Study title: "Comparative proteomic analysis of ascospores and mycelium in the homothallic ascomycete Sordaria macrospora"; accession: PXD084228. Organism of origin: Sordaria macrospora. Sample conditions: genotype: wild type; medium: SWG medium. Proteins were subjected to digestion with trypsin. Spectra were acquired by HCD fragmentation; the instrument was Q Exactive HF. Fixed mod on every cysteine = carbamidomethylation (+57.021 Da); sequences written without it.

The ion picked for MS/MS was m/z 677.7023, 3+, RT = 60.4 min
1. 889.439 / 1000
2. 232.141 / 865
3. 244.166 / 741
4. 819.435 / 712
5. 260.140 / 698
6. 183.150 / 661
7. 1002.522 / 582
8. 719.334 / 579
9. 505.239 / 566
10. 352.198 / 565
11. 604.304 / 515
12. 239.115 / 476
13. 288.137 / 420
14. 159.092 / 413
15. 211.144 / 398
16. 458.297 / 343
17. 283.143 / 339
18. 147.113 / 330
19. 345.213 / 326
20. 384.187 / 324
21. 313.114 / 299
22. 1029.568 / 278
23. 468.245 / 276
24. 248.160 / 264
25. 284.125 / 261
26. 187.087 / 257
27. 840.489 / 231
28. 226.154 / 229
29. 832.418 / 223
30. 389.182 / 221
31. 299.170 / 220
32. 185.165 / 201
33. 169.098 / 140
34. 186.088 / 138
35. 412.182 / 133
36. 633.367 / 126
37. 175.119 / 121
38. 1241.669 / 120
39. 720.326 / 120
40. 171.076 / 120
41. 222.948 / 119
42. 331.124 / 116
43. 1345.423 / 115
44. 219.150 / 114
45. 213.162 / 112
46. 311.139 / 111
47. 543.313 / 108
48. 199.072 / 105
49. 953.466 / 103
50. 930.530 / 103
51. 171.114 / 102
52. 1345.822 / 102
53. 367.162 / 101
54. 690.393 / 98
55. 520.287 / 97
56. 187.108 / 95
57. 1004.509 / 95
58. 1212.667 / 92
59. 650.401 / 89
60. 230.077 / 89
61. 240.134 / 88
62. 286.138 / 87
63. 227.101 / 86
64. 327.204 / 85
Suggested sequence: THIPALGEPILGLDVSADGR, very high, 99%
Modified residues: none | Mass error: +2.7 ppm | Explained intensity: 44% | Backbone bonds with an ion: 14 of 19 | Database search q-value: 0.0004 | Order not shown by the fragments: T1-H2, P4-A5, P9-I10, S16-D18
Peak annotations: 175.119 (y1), 232.141 (y2), 505.239 (y5), 604.304 (y6), 719.334 (y7), 832.418 (y8), 889.439 (y9), 1002.522 (y10), 1212.667 (y12), 239.115 (b2), 352.198 (b3), 520.287 (b5), 633.367 (b6), 690.393 (b7), 819.435 (b8), 1029.568 (b10), 284.125 (int. GEP), 286.138 (int. GLD), 331.124 (int. SADG), 468.245 (int. PALGE)